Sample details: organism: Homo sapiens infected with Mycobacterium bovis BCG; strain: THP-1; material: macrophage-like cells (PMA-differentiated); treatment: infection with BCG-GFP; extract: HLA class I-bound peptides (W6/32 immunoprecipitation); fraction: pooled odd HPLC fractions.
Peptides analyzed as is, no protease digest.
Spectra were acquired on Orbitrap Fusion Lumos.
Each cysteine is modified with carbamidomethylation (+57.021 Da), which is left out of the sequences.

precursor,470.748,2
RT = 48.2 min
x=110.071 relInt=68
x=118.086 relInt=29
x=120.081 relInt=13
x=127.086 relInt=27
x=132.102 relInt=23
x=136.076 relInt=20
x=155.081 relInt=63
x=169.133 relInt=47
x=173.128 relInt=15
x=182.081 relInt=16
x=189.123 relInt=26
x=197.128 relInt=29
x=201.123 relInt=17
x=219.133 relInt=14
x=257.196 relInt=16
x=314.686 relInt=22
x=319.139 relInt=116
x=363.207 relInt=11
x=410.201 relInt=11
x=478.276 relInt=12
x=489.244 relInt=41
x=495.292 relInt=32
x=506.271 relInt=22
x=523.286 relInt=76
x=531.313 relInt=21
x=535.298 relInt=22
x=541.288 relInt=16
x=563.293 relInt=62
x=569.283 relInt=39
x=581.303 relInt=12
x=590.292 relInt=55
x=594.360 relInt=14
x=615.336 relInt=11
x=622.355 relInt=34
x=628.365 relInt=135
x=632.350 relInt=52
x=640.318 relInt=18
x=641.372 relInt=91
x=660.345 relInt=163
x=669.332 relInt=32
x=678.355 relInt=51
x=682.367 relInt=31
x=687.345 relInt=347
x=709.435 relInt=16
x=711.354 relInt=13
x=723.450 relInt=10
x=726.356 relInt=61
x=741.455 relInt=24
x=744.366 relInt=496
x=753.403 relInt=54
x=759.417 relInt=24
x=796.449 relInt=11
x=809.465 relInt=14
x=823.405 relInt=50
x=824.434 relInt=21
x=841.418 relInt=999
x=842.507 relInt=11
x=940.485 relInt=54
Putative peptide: VPGPTGLHY (prob. 99%)
Chemical formula: C44H65N11O12
Intensity explained: 71%
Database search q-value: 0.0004
Source protein: Zinc finger MIZ domain-containing protein 2 (ZMIZ2, Q8NF64)
Residues: 322-330
Neutral mass: 939.481 Da
Peak assignments: 110.071 is Imm-H | 127.086 is int. PG-CO | 136.076 is Imm-Y | 155.081 is int. PG | 169.133 is a2 | 182.081 is y1 | 197.128 is b2 | 319.139 is y2 | 410.201 is int. PGPTG | 489.244 is y4 | 506.271 is int. PTGLH | 523.286 is int. PGPTGL | 590.292 is y5 | 594.360 is a7 | 622.355 is b7 | 669.332 is y6-H2O | 687.345 is y6 | 726.356 is y7-H2O | 744.366 is y7 | 759.417 is b8 | 823.405 is y8-H2O | 841.418 is y8 | 940.485 is precursor